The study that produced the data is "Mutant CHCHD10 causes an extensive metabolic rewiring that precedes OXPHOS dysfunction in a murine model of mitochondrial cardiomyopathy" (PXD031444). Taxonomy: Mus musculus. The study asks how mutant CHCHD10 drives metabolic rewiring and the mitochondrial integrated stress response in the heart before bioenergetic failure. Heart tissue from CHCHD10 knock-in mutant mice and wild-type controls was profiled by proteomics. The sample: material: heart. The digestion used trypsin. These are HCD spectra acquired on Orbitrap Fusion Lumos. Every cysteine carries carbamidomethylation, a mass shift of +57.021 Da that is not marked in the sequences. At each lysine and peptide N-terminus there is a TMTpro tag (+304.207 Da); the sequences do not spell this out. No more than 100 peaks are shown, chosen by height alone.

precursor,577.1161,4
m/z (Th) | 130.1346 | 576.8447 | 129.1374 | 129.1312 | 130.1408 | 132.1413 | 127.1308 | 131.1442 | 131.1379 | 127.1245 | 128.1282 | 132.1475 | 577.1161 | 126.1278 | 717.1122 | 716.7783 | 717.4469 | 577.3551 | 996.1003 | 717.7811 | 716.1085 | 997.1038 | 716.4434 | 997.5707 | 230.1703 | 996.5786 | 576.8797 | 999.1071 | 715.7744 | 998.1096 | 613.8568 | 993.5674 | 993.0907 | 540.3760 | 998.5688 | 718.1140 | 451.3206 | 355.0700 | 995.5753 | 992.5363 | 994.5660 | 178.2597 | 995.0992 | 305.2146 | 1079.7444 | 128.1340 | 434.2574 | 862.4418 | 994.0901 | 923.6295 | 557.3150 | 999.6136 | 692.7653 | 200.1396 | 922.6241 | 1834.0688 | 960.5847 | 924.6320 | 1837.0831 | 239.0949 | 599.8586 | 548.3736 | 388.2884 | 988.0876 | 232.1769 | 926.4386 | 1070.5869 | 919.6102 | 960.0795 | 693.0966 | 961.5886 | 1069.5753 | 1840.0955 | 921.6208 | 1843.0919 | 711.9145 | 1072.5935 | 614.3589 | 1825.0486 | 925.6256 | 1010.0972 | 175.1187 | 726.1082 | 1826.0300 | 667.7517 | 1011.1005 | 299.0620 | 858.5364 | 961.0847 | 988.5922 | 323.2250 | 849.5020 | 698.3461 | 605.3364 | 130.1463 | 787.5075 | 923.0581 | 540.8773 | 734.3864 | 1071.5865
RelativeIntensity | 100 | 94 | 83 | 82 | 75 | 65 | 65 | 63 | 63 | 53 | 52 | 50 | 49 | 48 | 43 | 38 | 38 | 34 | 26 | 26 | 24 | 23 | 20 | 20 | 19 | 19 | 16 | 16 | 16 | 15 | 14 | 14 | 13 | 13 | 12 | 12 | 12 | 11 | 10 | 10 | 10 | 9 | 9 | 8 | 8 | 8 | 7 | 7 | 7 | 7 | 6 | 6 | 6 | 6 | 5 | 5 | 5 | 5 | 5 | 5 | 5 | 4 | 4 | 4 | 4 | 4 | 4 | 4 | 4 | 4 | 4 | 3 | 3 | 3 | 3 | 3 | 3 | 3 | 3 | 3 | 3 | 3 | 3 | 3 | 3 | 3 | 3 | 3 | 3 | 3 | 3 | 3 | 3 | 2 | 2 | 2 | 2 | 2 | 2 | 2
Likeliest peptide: ESCKLPVKK (prob. 0.90)
Formula: C79[13C]28H185N17[15N]8O26S | Calculated mass: 2304.4345 Da | Precursor mass error: +0.3 ppm | Cleavages seen: 5 of 8 | Measured neutral mass: 2304.435 Da | Order not shown by the fragments: S2-K4, P6-V7
Explained peaks: 130.1346 is reporter | 129.1374 is reporter | 129.1312 is reporter | 130.1408 is reporter | 132.1413 is reporter | 127.1308 is reporter | 131.1442 is reporter | 131.1379 is reporter | 127.1245 is reporter | 128.1282 is reporter | 132.1475 is reporter | 577.1161 is prec++++ | 126.1278 is reporter | 613.8568 is b5++ | 540.3760 is y4++ | 451.3206 is y1 | 305.2146 is whole tag | 1079.7444 is y4 | 128.1340 is reporter | 434.2574 is b1 | 557.3150 is b4++ | 711.9145 is b7++ | 614.3589 is b5++ isotope | 130.1463 is reporter | 540.8773 is y4++ isotope